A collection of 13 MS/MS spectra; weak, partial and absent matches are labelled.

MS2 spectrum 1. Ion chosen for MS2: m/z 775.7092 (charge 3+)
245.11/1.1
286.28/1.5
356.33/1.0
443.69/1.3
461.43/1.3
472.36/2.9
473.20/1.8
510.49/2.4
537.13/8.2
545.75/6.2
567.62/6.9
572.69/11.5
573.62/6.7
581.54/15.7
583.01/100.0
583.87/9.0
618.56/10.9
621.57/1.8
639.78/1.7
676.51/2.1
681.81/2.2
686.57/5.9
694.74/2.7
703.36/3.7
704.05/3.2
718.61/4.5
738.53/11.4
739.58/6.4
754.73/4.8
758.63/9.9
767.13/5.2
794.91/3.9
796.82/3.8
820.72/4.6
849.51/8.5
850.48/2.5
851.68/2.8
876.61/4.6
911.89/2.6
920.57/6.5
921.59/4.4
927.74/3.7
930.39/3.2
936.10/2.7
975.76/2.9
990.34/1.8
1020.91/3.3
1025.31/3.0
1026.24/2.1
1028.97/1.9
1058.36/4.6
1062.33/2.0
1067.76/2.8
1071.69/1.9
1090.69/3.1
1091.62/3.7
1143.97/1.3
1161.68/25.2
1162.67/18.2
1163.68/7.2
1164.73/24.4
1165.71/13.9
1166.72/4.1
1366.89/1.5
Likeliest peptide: ANSGHPGLPMGAAPM[Oxidation]AYTLWTR[Label:13C(6)15N(4)]
Match probability: 0.98
Lower-ranked matches: -
Modified residues: oxidation on M15 and a heavy SILAC label on R22 | Bonds covered: 9 of 21 | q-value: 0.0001 | Species: Staphylococcus aureus | Precursor neutral mass: 2324.106 Da | Order not fixed by the main ion series: A1-G11, T18-L19, T21-R22
Marked peaks:
286.28 y2+
472.36 y3+
510.49 b11++
537.13 b12-H2O++
572.69 b13-H2O++ or b13-NH3++
581.54 b13++
583.01 y9++
618.56 y10++
686.57 y5+
703.36 b15++
820.72 b17++
849.51 y6+
850.48 y6+ isotope
920.57 y7+
921.59 y7+ isotope
927.74 b19++
1067.76 y8+
1090.69 b12+
1161.68 b13+
1162.67 b13+ isotope
1164.73 y9+
1165.71 y9+ isotope

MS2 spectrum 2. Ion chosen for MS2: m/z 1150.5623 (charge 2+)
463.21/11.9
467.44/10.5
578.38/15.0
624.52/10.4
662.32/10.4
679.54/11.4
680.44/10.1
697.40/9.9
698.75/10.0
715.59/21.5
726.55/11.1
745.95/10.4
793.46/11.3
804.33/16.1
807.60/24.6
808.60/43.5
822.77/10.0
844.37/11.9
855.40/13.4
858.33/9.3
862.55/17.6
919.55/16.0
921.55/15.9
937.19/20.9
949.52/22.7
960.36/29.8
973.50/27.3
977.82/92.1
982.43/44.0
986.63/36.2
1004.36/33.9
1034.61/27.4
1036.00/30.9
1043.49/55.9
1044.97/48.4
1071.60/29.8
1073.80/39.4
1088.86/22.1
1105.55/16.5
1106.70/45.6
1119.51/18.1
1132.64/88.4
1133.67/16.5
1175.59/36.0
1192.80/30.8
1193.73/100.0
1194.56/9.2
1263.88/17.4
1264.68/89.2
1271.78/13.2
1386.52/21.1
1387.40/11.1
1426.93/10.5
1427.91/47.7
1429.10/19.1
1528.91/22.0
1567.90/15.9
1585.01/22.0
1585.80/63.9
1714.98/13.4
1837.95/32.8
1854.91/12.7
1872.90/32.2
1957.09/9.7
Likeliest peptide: TINVGTEGTYAPFSFHDK[Label:13C(6)15N(2)]DGK[Label:13C(6)15N(2)]
Match probability: 0.99
Lower-ranked matches: -
Modified residues: a heavy SILAC label on K18 and a heavy SILAC label on K21 | Bonds covered: 15 of 20 | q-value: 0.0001 | Species: Staphylococcus aureus | Precursor neutral mass: 2299.110 Da | Order not fixed by the main ion series: T1-I2, G5-T6, P12-F13, F15-H16, K18-D19
Marked peaks:
463.21 y4+
467.44 b5-H2O+
578.38 y5+
697.40 b7-H2O+ or y6-H2O+
715.59 y6+ or b7+
793.46 y14++
855.40 b9-H2O+
862.55 y7+
919.55 b17++
937.19 y17++
949.52 y8+
986.63 y18++
1034.61 y19-H2O++
1043.49 y19++
1044.97 b19++
1073.80 b20++
1193.73 y10+
1194.56 y10+ isotope
1264.68 y11+
1427.91 y12+
1429.10 y12+ isotope
1528.91 y13+
1585.80 y14+
1714.98 y15+
1837.95 b17+
1854.91 y17-H2O+
1872.90 y17+

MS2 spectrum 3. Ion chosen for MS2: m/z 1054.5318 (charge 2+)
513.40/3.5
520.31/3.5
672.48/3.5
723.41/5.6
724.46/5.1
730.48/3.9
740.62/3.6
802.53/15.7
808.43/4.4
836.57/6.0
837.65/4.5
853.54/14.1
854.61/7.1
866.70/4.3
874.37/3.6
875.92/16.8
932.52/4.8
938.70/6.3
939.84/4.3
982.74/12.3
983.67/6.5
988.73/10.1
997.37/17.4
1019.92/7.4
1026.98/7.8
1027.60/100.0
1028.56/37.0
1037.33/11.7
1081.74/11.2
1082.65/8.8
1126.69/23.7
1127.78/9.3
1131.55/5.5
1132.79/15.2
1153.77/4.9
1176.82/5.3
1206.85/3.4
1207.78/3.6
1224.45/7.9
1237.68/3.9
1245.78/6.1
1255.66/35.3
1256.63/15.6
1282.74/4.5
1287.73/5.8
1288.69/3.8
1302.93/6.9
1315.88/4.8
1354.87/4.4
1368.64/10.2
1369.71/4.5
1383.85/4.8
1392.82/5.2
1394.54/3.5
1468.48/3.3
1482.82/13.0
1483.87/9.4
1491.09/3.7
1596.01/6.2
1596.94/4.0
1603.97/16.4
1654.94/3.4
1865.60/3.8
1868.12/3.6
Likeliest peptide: NIDAVINIEVPEEELMNR[Label:13C(6)15N(4)]
Match probability: 0.90
Lower-ranked matches: -
Modified residues: a heavy SILAC label on R18 | Bonds covered: 7 of 17 | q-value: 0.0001 | Species: Staphylococcus aureus | Precursor neutral mass: 2107.049 Da | Order not fixed by the main ion series: N1-V5, P11-E13, E14-R18
Marked peaks:
513.40 b5+
672.48 y5+
723.41 b7-NH3+
740.62 b7+
836.57 b8-NH3+
853.54 b8+
854.61 b8+ isotope
982.74 b9+
983.67 b9+ isotope
988.73 y17-H2O++
1027.60 y8+
1028.56 y8+ isotope
1081.74 b10+
1082.65 b10+ isotope
1126.69 y9+
1127.78 y9+ isotope
1237.68 y10-H2O+
1255.66 y10+
1256.63 y10+ isotope
1368.64 y11+
1369.71 y11+ isotope
1482.82 y12+
1483.87 y12+ isotope
1596.01 y13+
1596.94 y13+ isotope

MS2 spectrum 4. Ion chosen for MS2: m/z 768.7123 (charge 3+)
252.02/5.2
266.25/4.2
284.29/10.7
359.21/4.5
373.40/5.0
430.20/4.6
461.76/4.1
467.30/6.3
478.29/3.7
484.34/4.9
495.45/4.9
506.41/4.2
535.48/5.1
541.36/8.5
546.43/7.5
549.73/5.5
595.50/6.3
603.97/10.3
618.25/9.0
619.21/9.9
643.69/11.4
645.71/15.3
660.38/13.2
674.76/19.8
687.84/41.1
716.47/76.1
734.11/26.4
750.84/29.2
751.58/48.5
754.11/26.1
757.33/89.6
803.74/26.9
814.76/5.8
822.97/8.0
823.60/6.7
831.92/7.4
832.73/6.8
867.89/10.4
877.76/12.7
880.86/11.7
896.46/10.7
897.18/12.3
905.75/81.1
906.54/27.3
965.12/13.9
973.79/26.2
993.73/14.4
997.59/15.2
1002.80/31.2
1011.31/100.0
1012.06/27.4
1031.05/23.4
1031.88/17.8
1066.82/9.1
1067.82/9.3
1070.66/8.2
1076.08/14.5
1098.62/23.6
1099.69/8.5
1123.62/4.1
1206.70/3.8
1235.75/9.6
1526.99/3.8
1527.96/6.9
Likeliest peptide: NEDK[Label:13C(6)15N(2)]GFVTGLHTSHLNFDEK[Label:13C(6)15N(2)]
Match probability: 0.99
Lower-ranked matches: -
Modified residues: a heavy SILAC label on K4 and a heavy SILAC label on K20 | Bonds covered: 11 of 19 | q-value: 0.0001 | Species: Staphylococcus aureus | Precursor neutral mass: 2303.115 Da | Order not fixed by the main ion series: N1-E2, G5-F6, T8-L10, S13-L15, F17-D18, E19-K20
Marked peaks:
266.25 y2-H2O+
284.29 y2+
359.21 b3+
467.30 a4+
478.29 b4-NH3+
495.45 b4+
546.43 y4+
603.97 b11++
618.25 y10++
660.38 y5+
674.76 y11++ or b18+++
687.84 y18+++
754.11 y13++
757.33 b14-H2O++
803.74 y14++
822.97 b15++
905.75 y16++
973.79 y17++
997.59 y8+
1011.31 b18++
1031.05 y18++
1066.82 b19-H2O++
1098.62 y9+
1099.69 y9+ isotope
1206.70 b11+
1235.75 y10+

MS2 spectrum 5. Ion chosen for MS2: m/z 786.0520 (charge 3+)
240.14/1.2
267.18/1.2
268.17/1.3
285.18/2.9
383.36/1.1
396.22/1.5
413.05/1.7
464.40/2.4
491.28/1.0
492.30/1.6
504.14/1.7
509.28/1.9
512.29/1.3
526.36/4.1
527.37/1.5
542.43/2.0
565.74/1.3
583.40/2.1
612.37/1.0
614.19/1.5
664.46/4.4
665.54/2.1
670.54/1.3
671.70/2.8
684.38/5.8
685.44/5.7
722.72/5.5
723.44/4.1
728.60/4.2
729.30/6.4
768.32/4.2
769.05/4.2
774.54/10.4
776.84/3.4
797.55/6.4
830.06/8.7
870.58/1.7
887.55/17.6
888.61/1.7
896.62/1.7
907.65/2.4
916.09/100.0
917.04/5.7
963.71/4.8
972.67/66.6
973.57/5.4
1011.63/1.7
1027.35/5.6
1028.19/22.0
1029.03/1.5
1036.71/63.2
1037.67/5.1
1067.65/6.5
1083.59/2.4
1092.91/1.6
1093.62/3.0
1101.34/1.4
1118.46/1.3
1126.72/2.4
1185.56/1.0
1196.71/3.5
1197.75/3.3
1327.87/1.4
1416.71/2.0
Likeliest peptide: NGLQLGDTLNC[Carbamidomethyl]SGAESYK[Label:13C(6)15N(2)]EGVK[Label:13C(6)15N(2)]
Match probability: 0.90
Lower-ranked matches: -
Modified residues: carbamidomethylation on C11, a heavy SILAC label on K18 and a heavy SILAC label on K22 | Bonds covered: 7 of 21 | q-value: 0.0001 | Species: Staphylococcus aureus | Precursor neutral mass: 2355.134 Da | Order not fixed by the main ion series: N1-G2, T8-S12, G13-K22
Marked peaks:
285.18 b3+
526.36 b5+
527.37 b5+ isotope
542.43 y10++
583.40 b6+
729.30 y20+++
830.06 y15++
887.55 y16++
916.09 y17++
972.67 y18++
1036.71 y19++
1083.59 y10+

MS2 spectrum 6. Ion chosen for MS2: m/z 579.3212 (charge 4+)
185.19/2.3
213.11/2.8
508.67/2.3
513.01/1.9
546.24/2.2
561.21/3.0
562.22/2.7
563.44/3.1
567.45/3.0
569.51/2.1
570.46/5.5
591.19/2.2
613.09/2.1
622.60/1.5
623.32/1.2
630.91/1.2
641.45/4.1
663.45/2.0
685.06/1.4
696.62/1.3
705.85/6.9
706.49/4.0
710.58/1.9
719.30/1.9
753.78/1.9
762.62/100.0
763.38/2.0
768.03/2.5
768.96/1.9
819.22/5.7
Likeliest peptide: K[Label:13C(6)15N(2)]IIDIPSDVTVTFDGNHVTVK[Label:13C(6)15N(2)]
Match probability: 0.90
Lower-ranked matches: -
Modified residues: a heavy SILAC label on K1 and a heavy SILAC label on K21 | Bonds covered: 1 of 20 | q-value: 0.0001 | Species: Staphylococcus aureus | Precursor neutral mass: 2313.256 Da | Order not fixed by the main ion series: K1-D14, G15-K21
Marked peaks:
762.62 y7+
768.03 b14-H2O++

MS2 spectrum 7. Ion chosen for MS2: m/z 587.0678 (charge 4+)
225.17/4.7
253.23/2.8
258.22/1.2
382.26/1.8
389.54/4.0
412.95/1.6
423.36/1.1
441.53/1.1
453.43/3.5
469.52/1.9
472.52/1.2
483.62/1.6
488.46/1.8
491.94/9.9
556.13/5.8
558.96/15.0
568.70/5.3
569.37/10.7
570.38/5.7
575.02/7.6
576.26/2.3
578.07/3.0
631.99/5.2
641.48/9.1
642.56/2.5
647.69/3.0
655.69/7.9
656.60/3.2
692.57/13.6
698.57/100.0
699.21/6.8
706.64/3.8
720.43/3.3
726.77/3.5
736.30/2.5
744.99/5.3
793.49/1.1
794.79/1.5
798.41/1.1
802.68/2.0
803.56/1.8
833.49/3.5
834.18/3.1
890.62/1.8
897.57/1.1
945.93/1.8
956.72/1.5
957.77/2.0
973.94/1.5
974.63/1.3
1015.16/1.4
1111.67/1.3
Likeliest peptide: [Delta:H(2)C(2)]-ILEAINPEKDVDGFHPINIGK
Match probability: 0.85
Lower-ranked matches: -
Modified residues: an acetaldehyde adduct on the N-terminus | Bonds covered: 7 of 20 | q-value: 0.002 | Species: Staphylococcus aureus | Precursor neutral mass: 2344.242 Da | Order not fixed by the main ion series: E3-A4, I5-N6, P7-E8, K9-D12, G13-H15, P16-K21
Marked peaks:
225.17 a2+
253.23 b2+
453.43 b4+
491.94 y9++
556.13 y15+++
569.37 b15+++
641.48 y6+
642.56 y6+ isotope
692.57 y19-H2O+++
698.57 y19+++
720.43 y13++
736.30 y20+++
833.49 y15++

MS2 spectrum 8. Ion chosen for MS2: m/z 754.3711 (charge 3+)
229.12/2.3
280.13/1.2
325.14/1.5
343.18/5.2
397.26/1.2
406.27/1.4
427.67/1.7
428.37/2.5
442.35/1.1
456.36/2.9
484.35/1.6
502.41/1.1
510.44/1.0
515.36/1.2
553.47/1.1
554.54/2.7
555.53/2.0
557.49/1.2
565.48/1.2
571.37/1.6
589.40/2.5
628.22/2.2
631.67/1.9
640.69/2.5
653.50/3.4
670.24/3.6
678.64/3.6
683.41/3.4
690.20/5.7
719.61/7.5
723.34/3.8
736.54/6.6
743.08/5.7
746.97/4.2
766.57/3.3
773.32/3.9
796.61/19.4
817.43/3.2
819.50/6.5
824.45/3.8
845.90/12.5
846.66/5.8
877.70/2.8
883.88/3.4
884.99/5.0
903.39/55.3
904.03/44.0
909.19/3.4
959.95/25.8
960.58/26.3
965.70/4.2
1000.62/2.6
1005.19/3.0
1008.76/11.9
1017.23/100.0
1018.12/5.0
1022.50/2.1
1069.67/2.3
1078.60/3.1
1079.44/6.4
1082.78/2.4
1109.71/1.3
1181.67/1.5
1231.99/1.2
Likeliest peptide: DLNIDVVLEC[Carbamidomethyl]TGFYTDK[Label:13C(6)15N(2)]DK[Label:13C(6)15N(2)]
Match probability: 0.90
Lower-ranked matches: -
Modified residues: carbamidomethylation on C10, a heavy SILAC label on K17 and a heavy SILAC label on K19 | Bonds covered: 6 of 18 | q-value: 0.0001 | Precursor neutral mass: 2260.091 Da | Order not fixed by the main ion series: D1-L2, L8-K19
Marked peaks:
229.12 b2+
343.18 b3+
456.36 b4+
670.24 b6+
746.97 y12++
796.61 y13++
845.90 y14++
903.39 y15++
959.95 y16++
1008.76 y17-NH3++
1017.23 y17++

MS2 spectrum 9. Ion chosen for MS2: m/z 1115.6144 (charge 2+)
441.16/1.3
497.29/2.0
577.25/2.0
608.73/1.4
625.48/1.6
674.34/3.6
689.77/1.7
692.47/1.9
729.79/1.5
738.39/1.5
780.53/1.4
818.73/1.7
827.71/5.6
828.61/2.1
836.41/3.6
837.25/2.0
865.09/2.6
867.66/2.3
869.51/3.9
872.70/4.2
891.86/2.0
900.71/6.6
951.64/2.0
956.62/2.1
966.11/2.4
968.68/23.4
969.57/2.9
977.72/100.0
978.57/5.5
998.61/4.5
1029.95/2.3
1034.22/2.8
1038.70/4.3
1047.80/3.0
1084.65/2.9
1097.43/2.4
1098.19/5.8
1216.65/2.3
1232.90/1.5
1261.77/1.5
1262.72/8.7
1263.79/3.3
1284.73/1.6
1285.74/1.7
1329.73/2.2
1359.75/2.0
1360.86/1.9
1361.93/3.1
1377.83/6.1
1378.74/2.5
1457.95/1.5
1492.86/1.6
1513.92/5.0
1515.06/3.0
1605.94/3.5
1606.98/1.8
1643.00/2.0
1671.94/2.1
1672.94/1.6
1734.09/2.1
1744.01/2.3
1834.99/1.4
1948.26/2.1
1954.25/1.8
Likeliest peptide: YIPLTEK[Label:13C(6)15N(2)]DK[Label:13C(6)15N(2)]QEMLQTIGAK[Label:13C(6)15N(2)]
Match probability: 0.99
Lower-ranked matches: -
Modified residues: a heavy SILAC label on K7, a heavy SILAC label on K9 and a heavy SILAC label on K19 | Bonds covered: 15 of 18 | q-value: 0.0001 | Species: Staphylococcus aureus | Precursor neutral mass: 2229.214 Da | Order not fixed by the main ion series: P3-L4, K9-Q10, G17-A18
Marked peaks:
497.29 y5+
625.48 y6+
836.41 b7-NH3+
837.25 b7-NH3+ isotope
869.51 y8+
872.70 y15++
968.68 b8+
969.57 b8+ isotope
977.72 y17++
998.61 y9+
1034.22 y18++
1038.70 b18++
1262.72 y11+
1263.79 y11+ isotope
1359.75 y12-H2O+
1361.93 b11+
1377.83 y12+
1378.74 y12+ isotope
1492.86 b12+
1513.92 y13+
1515.06 y13+ isotope
1605.94 b13+
1606.98 b13+ isotope
1643.00 y14+
1734.09 b14+
1744.01 y15+
1834.99 b15+
1948.26 b16+

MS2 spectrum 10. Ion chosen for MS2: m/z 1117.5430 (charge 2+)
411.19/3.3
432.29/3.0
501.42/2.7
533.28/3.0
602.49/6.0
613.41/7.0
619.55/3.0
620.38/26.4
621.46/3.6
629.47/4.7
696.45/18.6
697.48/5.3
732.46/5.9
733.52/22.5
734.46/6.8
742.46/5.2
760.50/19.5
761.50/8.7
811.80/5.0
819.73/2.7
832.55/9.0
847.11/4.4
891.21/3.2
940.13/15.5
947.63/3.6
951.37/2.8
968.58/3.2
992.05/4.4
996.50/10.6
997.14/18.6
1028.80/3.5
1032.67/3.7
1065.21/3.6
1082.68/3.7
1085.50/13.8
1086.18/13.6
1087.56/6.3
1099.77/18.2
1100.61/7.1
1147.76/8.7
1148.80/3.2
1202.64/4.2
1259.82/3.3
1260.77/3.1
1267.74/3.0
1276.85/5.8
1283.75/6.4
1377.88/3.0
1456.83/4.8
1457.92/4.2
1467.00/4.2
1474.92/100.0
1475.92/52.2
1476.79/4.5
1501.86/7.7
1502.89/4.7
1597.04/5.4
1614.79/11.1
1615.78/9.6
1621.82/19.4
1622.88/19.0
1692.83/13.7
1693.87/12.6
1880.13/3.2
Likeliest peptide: LELWAM[Oxidation]PTEDEAVISTYNK[Label:13C(6)15N(2)]
Match probability: 0.99
Lower-ranked matches: -
Modified residues: oxidation on M6 and a heavy SILAC label on K19 | Bonds covered: 13 of 18 | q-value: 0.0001 | Species: Staphylococcus aureus | Precursor neutral mass: 2233.071 Da | Order not fixed by the main ion series: L1-E2, T8-E9, E11-A12, Y17-K19
Marked peaks:
432.29 y3+
533.28 y4+
613.41 b5+
620.38 y5+
621.46 y5+ isotope
732.46 a6+
733.52 y6+
734.46 y6+ isotope
742.46 b6-H2O+
760.50 b6+
761.50 b6+ isotope
832.55 y7+
847.11 y15++
940.13 y16++
996.50 y17++
1032.67 y9+
1087.56 b9+
1147.76 y10+
1148.80 y10+ isotope
1202.64 b10+
1377.88 y12+
1456.83 y13-H2O+
1457.92 y13-H2O+ isotope
1474.92 y13+
1475.92 y13+ isotope
1501.86 b13+
1502.89 b13+ isotope
1614.79 b14+
1615.78 b14+ isotope
1621.82 y14+
1622.88 y14+ isotope
1692.83 y15+
1693.87 y15+ isotope

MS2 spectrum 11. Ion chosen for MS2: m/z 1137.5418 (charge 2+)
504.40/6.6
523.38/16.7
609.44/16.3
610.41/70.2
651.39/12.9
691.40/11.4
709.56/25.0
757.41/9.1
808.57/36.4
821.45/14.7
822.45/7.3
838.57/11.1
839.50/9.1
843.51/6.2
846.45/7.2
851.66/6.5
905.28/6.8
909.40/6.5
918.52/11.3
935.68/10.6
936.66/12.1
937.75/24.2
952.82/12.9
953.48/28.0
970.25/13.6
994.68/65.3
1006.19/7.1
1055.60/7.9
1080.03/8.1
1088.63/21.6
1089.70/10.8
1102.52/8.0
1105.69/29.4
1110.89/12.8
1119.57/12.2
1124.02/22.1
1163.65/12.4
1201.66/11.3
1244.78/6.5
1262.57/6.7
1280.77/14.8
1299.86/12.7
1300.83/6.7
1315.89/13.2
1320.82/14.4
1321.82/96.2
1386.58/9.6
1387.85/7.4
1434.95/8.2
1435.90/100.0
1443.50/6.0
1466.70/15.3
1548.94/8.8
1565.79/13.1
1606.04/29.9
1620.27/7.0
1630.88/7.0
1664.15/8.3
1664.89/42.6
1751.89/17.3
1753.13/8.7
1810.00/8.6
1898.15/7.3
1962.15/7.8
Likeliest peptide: MM[Oxidation]GEGFGINPTEGEVVSPIAGR[Label:13C(6)15N(4)]
Match probability: 0.60
Lower-ranked matches: M[Oxidation]MGEGFGINPTEGEVVSPIAGR[Label:13C(6)15N(4)] (0.35)
The peaks do not settle the modification site.
Precursor neutral mass: 2273.069 Da
Marked peaks, assuming the first:
504.40 b5-H2O+
523.38 y5+
610.41 y6+
651.39 b6-H2O+
709.56 y7+
808.57 y8+
821.45 b8-H2O+
839.50 b8+
937.75 y9+
953.48 b9+
970.25 y19++
994.68 y10+
1105.69 y11-H2O+
1262.57 b12-H2O+
1280.77 b12+
1321.82 y13+
1435.90 y14+
1466.70 b14+
1548.94 y15+
1565.79 b15+
1606.04 y16+
1664.89 b16+
1751.89 b17+
1810.00 y18+
1962.15 b19+

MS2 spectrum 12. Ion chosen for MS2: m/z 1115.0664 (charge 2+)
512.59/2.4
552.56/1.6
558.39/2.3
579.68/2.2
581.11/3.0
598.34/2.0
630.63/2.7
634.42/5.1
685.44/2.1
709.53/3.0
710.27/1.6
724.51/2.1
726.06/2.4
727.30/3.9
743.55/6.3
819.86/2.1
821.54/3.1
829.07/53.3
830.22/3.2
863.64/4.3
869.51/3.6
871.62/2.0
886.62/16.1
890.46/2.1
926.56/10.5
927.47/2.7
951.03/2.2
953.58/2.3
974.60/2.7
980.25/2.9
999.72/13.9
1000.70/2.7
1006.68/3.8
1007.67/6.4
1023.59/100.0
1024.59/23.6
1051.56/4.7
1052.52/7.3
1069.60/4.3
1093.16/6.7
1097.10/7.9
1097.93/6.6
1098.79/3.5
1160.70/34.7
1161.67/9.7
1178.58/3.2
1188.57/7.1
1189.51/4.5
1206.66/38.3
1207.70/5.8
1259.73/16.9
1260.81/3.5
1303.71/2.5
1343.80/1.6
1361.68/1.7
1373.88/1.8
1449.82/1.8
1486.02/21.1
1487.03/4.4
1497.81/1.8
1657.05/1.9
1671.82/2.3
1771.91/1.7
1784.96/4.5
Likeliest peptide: TNLEN[Deamidated]GNPEVHPGPTLLNVGR
Match probability: 0.98
Lower-ranked matches: -
Modified residues: deamidation on N5 | Bonds covered: 13 of 20 | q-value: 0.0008 | Species: Staphylococcus aureus | Precursor neutral mass: 2228.118 Da | Order not fixed by the main ion series: T1-N2, G6-N7, P8-E9, P14-L16, N18-V19, G20-R21
Marked peaks:
512.59 y10++
558.39 y5+
581.11 y11++
727.30 b7-NH3+
743.55 y14++
829.07 y16++
869.51 y8+
886.62 y17++
926.56 y9+
927.47 y9+ isotope
951.03 y18++
953.58 b9-NH3+
999.72 b19++
1006.68 y10-NH3+
1007.67 y19++
1023.59 y10+
1024.59 y10+ isotope
1051.56 b10-H2O+
1052.52 b10-NH3+
1069.60 b10+
1160.70 y11+
1161.67 y11+ isotope
1178.58 a11+
1188.57 b11-H2O+
1206.66 b11+
1207.70 b11+ isotope
1259.73 y12+
1260.81 y12+ isotope
1303.71 b12+
1486.02 y14+
1487.03 y14+ isotope
1671.82 b16+
1784.96 b17+

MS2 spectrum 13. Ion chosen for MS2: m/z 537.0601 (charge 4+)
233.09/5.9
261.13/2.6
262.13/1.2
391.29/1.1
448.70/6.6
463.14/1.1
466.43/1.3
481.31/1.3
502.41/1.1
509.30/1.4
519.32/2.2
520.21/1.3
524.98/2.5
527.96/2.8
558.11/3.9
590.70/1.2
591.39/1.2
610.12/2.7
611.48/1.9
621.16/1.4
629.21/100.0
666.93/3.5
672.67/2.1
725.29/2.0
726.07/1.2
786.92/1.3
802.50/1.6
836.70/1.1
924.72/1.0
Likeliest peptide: FIGGVVNDPH[Carbamidomethyl]KPVVAILGGAK
Match probability: 0.55
Lower-ranked matches: FIGGVVNDPHK[Carbamidomethyl]PVVAILGGAK (0.15)
The peaks do not settle the modification site.
Precursor neutral mass: 2144.211 Da
Marked peaks, assuming the first:
233.09 a2+
261.13 b2+
448.70 y13+++
524.98 y15+++
610.12 y18+++
629.21 y7+
672.67 y13++

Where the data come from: The sample was sourced from Staphylococcus aureus subsp. aureus str. Newman. enzyme=trypsin. Fragments were measured at unit resolution, so match them within 0.5 m/z.